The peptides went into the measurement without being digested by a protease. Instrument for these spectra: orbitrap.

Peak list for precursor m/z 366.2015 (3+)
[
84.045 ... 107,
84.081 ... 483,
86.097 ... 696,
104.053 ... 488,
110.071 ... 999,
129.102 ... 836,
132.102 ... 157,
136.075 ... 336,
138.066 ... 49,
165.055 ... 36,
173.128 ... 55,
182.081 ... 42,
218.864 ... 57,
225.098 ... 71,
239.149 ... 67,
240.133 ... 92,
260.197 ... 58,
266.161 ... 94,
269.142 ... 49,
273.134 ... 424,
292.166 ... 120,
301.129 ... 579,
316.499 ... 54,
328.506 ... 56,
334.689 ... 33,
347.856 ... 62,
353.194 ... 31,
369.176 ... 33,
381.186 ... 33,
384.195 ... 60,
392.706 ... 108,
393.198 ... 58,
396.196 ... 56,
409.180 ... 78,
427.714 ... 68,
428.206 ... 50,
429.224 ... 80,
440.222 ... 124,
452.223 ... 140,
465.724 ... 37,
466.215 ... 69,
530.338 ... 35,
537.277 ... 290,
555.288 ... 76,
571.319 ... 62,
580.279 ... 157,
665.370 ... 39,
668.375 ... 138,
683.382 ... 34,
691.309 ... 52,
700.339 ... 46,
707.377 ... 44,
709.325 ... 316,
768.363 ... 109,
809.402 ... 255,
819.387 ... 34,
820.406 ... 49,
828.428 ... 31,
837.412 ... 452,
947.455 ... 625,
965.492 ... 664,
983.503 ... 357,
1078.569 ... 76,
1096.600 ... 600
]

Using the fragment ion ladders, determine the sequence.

Precursor record: m/z 366.2015 | charge 3+ | neutral mass 1095.583 Da.

y series, read from the C-terminus, starting from water plus a proton (19.018):
y1 132.102: +113.084 = L/I
y2 260.197: +128.095 = K
y(n) 571.319: +311.122 = a gap that this step does not resolve
y(n) 668.375: +97.056 = P
Mass difference, last y ion to MH+: 428.21 = a gap that this step does not resolve

b series read N-terminus first; origin at a proton (1.007):
b2 301.129: +300.122 = a mass that would fit H + Y, or N + W
b3 429.224: +128.095 = K
b(n) 700.339: +271.115 = a mass that would fit D + R
b(n) 965.492: +265.153 = a mass that would fit H + K
The gap from the last b ion to the whole peptide (MH+, less water) is 113.09, which corresponds to L/I

From b 700.339, y 571.319 and the neutral mass: 174.06 = a mass that would fit A + C, or S + S
From b 700.339, y 260.197 and the neutral mass: 137.06 = H

Result: <gap 300.122>KP<gap 174.06>HKL, incomplete where a mass is shown. L is written for L/I.

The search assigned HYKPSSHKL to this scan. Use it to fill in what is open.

HY accounts for the 300.122 gap (calc. 300.122).
SS accounts for the 174.06 gap (calc. 174.064).
Total: 1095.583 Da calculated, 1095.583 Da from the precursor.

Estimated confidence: very high, 99%
Assignments:
m/z 132.102: y1
m/z 260.197: y2
m/z 571.319: y5
m/z 668.375: y6
m/z 334.689: y6^2+
m/z 266.161: y7^3+
m/z 301.129: b2
m/z 429.224: b3
m/z 700.339: b6
m/z 965.492: b8
m/z 819.387: b7-H2O
m/z 273.134: a2
m/z 225.098: int SH
m/z 292.166: int YK
m/z 353.194: int SHK
m/z 409.180: int PSSH
m/z 440.222: int SSHK
m/z 537.277: int PSSHK
m/z 84.081: Imm-K-NH3
m/z 86.097: Imm-L/I
m/z 110.071: Imm-H
m/z 136.075: Imm-Y